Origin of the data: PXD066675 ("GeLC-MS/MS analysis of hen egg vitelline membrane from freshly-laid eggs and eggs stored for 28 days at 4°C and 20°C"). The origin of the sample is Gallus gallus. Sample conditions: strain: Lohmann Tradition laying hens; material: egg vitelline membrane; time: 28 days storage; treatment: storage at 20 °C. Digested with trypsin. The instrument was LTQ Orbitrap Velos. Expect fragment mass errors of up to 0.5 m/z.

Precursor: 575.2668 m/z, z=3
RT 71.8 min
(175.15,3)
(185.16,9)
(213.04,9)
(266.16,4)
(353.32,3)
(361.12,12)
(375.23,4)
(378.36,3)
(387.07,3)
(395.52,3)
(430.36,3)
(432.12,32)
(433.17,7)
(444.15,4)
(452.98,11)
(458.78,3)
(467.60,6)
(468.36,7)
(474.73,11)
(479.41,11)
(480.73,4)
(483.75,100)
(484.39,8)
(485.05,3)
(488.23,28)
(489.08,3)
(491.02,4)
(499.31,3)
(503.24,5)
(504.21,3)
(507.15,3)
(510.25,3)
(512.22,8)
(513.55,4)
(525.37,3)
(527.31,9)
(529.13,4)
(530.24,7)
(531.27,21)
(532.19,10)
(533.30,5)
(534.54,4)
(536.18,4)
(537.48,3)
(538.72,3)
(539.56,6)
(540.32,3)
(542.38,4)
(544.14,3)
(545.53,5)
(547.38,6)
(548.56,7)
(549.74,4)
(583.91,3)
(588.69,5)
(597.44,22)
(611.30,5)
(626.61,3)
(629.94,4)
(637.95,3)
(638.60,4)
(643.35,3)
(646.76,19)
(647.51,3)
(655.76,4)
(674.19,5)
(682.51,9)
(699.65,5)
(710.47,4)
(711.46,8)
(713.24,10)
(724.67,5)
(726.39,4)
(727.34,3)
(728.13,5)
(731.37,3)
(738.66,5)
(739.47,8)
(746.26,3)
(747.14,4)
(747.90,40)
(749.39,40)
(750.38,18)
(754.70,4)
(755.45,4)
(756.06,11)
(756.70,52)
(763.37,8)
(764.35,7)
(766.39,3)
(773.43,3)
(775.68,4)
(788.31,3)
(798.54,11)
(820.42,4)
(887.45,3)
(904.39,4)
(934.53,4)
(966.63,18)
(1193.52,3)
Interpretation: IVSDGNGM[Oxidation]NAW[Dioxidation]VAWR (0.90)
Chemical formula: C74H110N22O24S
Error: +0.1 ppm
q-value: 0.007
Species: Gallus gallus
Precursor neutral mass: 1722.779 Da
Peak annotations:
mz,ion
175.15,y1
185.16,a2
213.04,b2
361.12,y2
432.12,y3
433.17,y3 isotope
452.98,b9++
479.41,b10-H2O++
488.23,b10++
531.27,y4
597.44,b11++
646.76,b12++
682.51,b13++
713.24,y12++
749.39,y5
750.38,y5 isotope
756.70,y13++
820.42,y6
904.39,b9